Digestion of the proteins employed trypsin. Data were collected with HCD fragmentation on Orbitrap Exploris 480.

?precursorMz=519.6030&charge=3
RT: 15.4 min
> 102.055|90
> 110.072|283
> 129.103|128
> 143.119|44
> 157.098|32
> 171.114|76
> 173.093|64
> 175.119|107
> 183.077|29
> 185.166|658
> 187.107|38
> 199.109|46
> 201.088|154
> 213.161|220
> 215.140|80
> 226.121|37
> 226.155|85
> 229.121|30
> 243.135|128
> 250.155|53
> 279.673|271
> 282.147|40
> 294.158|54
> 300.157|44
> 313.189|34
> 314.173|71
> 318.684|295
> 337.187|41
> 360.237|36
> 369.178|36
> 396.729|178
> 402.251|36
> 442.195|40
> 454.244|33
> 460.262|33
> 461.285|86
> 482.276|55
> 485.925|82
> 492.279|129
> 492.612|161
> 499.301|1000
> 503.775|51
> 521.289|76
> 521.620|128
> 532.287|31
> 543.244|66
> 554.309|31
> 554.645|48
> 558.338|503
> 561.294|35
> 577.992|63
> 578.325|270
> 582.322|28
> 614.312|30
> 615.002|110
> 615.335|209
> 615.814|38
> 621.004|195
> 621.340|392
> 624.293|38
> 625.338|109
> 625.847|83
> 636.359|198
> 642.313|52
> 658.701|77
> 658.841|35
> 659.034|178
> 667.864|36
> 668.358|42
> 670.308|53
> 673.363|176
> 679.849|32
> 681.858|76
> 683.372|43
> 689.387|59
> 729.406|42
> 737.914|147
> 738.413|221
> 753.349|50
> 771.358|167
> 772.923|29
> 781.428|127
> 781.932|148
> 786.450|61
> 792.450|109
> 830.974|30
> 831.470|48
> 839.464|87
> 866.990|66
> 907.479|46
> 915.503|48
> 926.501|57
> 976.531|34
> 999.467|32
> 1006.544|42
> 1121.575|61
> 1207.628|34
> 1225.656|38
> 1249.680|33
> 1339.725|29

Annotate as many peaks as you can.
102.06 imm(E), 171.11 a2, 175.12 y1, 199.11 b2, 279.67 y5++, 337.19 y6++, 360.24 y3, 442.20 b4, 461.29 y4, 485.93 y13+++, 543.24 b5, 558.34 y5, 642.31 b6, 673.36 y6, 679.85 y12++, 753.35 b7-H2O, 771.36 b7, 786.45 y7, 999.47 b9

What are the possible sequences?
TPQDTVEIDPTGKR (99%)
Probably co-isolated: VLEAVSPKKDVDGVHPINR, charge 4, m/z 519.04; its peaks: 213.16 b2, 402.25 y3, 499.30 y4, 636.36 y5, 792.45 y7, 907.48 y8, 1006.54 y9, 1121.58 y10